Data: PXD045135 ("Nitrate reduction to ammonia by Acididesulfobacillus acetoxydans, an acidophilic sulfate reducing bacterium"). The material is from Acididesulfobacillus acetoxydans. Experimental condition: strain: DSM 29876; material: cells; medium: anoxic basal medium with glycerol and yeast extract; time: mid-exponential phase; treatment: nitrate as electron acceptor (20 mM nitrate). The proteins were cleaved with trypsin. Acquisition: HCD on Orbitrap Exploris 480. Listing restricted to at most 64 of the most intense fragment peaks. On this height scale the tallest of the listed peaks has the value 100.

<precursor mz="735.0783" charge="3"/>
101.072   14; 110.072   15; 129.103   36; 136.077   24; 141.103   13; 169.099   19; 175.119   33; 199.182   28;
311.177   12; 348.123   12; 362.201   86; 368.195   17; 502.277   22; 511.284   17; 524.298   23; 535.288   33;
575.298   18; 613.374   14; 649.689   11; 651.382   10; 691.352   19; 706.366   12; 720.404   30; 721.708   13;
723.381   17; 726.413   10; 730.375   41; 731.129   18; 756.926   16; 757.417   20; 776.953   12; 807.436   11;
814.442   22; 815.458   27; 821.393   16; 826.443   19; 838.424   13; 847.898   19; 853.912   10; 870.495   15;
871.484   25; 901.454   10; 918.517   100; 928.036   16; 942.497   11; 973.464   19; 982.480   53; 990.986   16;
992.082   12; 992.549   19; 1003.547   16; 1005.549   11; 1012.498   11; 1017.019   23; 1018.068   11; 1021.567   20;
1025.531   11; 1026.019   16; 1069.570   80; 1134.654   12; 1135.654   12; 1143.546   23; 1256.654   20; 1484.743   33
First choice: RAPAQPWLTIPAESGVRPEK
Certainty: 90%
Modifications: none
Theoretical neutral mass: 2202.1909 Da
Precursor mass error: +10.0 ppm
Bond coverage: 5 of 19
Species: Acididesulfobacillus acetoxydans
Stretches of unproven order: R1-Q5, L8-T9, P11-K20
Ion assignments: {"101.072": "imm. Q", "129.103": "y1-H2O", "311.177": "b6 2+", "502.277": "b9-H2O 2+", "511.284": "b9 2+", "524.298": "b5", "535.288": "y10 2+", "807.436": "b7", "1003.547": "b9-H2O", "1021.567": "b9", "1069.570": "y10", "1134.654": "b10", "1135.654": "b10 isotope"}